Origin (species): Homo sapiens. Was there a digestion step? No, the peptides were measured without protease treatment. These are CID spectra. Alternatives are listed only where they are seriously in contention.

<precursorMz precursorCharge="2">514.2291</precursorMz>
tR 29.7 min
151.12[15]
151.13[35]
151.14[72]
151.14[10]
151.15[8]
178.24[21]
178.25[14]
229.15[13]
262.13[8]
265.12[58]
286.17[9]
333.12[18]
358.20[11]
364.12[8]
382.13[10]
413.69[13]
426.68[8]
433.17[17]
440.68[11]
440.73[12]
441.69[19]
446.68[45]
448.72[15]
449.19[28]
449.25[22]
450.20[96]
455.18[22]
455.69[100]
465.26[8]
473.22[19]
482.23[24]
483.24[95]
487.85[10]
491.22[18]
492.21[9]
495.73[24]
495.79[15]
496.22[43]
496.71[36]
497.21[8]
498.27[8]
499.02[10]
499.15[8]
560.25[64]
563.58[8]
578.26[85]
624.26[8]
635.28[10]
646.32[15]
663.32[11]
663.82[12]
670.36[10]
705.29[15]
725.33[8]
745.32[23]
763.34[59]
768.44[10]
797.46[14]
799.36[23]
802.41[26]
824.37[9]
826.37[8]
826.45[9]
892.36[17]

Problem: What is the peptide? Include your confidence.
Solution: EHDPVGQM[+15.9949]V - confident, 99%

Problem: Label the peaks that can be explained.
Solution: 265.12 -> y2, 333.12 -> int(GQM[+15.9949]), 364.12 -> b3-H2O, 382.13 -> b3, 433.17 -> y4-NH3, 446.68 -> b8-H2O^2+, 450.20 -> y4, 455.69 -> b8^2+, 482.23 -> precursor-CH4SO^2+, 560.25 -> b5-H2O, 578.26 -> b5, 635.28 -> b6, 646.32 -> y6, 745.32 -> b7-H2O, 763.34 -> b7, 892.36 -> b8-H2O

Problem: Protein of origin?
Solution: Exportin-2 (CSE1L, P55060), residues 913 to 921.

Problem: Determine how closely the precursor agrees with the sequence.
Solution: The theoretical m/z is 514.2293, which gives an error of -0.4 ppm.

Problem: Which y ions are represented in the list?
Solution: y2, y4 and y6.

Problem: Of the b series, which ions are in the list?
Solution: b3, b5, b6, b7 and b8.